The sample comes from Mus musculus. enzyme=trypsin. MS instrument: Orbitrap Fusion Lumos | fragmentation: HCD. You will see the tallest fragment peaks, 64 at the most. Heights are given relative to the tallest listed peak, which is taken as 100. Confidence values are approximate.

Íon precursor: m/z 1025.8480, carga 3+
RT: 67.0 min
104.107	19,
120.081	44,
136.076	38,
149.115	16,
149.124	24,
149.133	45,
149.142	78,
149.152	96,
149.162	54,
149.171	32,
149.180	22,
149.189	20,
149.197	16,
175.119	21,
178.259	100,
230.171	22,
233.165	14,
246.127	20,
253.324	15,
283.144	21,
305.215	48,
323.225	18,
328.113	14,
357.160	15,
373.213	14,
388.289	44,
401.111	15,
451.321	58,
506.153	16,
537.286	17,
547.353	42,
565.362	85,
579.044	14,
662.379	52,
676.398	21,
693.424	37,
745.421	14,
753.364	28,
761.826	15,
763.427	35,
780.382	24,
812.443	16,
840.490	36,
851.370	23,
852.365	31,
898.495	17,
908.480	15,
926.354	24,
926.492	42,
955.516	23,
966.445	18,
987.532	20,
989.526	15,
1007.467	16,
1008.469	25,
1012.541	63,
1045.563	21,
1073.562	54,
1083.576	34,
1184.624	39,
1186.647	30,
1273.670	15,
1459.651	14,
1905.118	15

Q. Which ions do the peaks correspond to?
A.
y1+ +K(tmtpro): 451.32
y2+ +N: 565.36
y3+ +Q: 693.42
y4+ +F: 840.49
y5+ +D: 955.52
y6+ +G: 1012.54
y7+ +A: 1083.58
y8+ +T: 1184.62
b2+ +NK(tmtpro): 547.35
b3+ +D: 662.38
b4+ +T: 763.43
b5+ +Y: 926.49
b6+ +F: 1073.56
b6++: 537.29
b7+ +L: 1186.65
b8+ +S: 1273.67
y3-NH3+: 676.40
b4-H2O+: 745.42
b4-H2O++: 373.21
b5-H2O+: 908.48
a5+: 898.50
a6+: 1045.56
internal-SEEC(cam): 506.15
internal-K(tmtpro)DTY: 812.44
F immonium: 120.08
Y immonium: 136.08
cleaved tag: 305.22

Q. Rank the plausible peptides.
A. NK(tmtpro)DTYFLSSEEC(cam)ITAGDFQNK(tmtpro) - 99%